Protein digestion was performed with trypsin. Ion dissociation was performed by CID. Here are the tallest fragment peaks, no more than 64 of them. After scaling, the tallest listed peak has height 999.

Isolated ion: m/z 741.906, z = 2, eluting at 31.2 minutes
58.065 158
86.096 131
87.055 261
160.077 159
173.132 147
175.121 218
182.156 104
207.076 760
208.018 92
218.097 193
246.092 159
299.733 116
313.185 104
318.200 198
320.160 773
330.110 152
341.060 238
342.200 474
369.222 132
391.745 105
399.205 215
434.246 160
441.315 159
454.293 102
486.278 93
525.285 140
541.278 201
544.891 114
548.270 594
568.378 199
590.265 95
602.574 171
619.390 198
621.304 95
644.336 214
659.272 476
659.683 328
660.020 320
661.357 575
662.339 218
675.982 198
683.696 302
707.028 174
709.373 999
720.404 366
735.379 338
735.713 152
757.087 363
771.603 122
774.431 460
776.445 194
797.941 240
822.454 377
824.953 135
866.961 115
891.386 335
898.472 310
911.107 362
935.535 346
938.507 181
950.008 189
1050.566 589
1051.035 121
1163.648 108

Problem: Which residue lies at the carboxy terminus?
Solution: Arginine, written R.

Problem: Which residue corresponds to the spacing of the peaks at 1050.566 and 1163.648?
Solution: Between the peaks lies a gap of 113.082, matching leucine or isoleucine (L/I), for which the residue mass is 113.084.

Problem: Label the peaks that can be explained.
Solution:
175.121 → y1 +R
399.205 → y3 +SH
541.278 → y5 +AA
709.373 → y7 +PA
822.454 → y8 +L
935.535 → y9 +L
1050.566 → y10 +D
1163.648 → y11 +L
207.076 → b1 +[Carbamyl]-Y
320.160 → b2 +L
548.270 → b4 +LD
661.357 → b5 +L
774.431 → b6 +L
342.200 → internal LLD
86.096 → Imm-L/I

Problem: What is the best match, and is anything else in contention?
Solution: [Carbamyl]-YLLDLLPAAASHR
Estimated confidence: 90%
Next best: n/a

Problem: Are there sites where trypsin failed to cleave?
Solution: None present.

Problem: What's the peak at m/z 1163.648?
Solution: m/z 1163.648 is identified as y11, representing the last 11 residues (LDLLPAAASHR), charge 1+.

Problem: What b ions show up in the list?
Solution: b1, b2, b4, b5 and b6.

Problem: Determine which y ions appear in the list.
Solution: y1, y3, y5, y7, y8, y9, y10 and y11.